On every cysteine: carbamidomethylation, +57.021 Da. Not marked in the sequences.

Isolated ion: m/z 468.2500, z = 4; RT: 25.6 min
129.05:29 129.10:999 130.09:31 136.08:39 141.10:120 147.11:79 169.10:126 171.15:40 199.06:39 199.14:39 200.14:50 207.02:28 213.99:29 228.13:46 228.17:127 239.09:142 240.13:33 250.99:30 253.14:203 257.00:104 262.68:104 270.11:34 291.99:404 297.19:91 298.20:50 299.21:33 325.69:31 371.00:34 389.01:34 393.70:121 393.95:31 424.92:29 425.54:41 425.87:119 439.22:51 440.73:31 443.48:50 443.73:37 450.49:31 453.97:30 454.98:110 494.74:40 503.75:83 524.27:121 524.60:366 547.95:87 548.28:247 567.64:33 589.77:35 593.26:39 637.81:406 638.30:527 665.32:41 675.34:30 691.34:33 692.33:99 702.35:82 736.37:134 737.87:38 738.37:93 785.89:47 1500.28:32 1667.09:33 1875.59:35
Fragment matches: {"y1-18": 129.10, "y12^2": 638.30, "y15^3": 524.60, "y16^3": 548.28, "b2": 228.17, "y15^4": 393.70, "b3-18^2": 141.10, "y12^3": 425.87, "y6": 692.33, "KAP internal": 297.19, "y9^2": 503.75, "y13^2": 702.35, "y1": 147.11, "y8^2": 439.22, "b6^2": 298.20, "y17^4": 443.48, "y9-18^2": 494.74, "y5": 593.26, "y14^2": 737.87, "y17^4+i": 443.73, "y11^2": 589.77, "PGD internal": 270.11, "b3": 299.21, "APA internal": 240.13, "y1-17": 130.09, "y15^4+i": 393.95}
Proposed sequence: VKAPAKPGDEGKVEQ(deam)GMK 99%
Formula: C80H136N22O27S | Precursor mass error: +2.3 ppm | Matched intensity: 55% | Cleavages seen: 12 of 17 | Taxon: Homo sapiens | Residues whose order the peaks leave open: G8-D9, G11-K12, E14-M17

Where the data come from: organism=Homo sapiens. Protease used: trypsin. Fragmentation used: HCD.